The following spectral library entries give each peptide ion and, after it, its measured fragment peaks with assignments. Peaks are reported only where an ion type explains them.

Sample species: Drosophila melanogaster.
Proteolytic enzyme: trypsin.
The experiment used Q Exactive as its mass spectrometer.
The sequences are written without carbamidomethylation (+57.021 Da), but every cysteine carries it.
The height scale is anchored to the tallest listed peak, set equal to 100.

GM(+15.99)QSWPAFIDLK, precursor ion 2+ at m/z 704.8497
101.0700/9 imm Q
120.0806/11 imm F
129.1024/6 y1-H2O
141.0651/4 b2-CH4SO
147.1121/10 y1
159.0921/7 imm W
169.0972/9 internal-PA
198.0868/3 internal-QS-H2O
205.0642/15 b2
216.0977/5 internal-QS
233.1650/9 internal-FI-CO
260.1972/14 y2
261.1596/16 internal-FI
269.1243/7 b3-CH4SO
316.1635/9 internal-PAF
333.1225/7 b3
375.2236/13 y3
402.1438/3 b4-H2O
420.1550/6 b4
429.2487/3 internal-PAFI
488.3062/7 y4
544.2766/21 internal-PAFID
635.3776/13 y5
657.3608/4 internal-PAFIDL
803.4660/100 y7
1076.5691/13 y9
1186.6213/6 y10-H2O
1187.5980/5 y10-NH3
Est. probability: 0.99

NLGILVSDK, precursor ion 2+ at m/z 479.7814
129.1021/48 y1-H2O
130.0863/20 y1-NH3
147.1125/25 y1
200.1389/100 a2
228.1333/25 b2
284.1951/24 internal-LGI
349.1714/28 y3
448.2397/26 y4
561.3235/28 y5
731.4263/63 y7
Est. probability: 0.99

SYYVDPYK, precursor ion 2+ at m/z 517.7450
130.0856/9 y1-NH3
136.0753/52 imm Y
147.1126/16 y1
223.1072/100 a2
233.1290/9 internal-PY-CO
251.1010/5 b2
261.1238/5 internal-PY
407.2286/54 y3
522.2529/9 y4
621.3210/4 y5
784.3860/29 y6
Est. probability: 0.99

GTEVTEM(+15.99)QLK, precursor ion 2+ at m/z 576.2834
102.0553/35 imm E
130.0863/10 y1-NH3
141.0657/49 b2-H2O
147.1128/25 y1
159.0765/32 b2
183.1127/14 internal-VT-H2O
201.1239/17 internal-VT
229.1176/8 internal-EV
242.1501/6 internal-QL
270.1080/62 b3-H2O
276.1009/8 internal-M(+15.99)Q
288.1189/30 b3
388.2554/5 y3
471.2905/10 y4-CH4SO
535.2905/21 y4
646.3254/6 y5-H2O
664.3315/27 y5
701.3815/52 y6-CH4SO
765.3782/100 y6
800.4478/28 y7-CH4SO
864.4512/39 y7
Est. probability: 0.99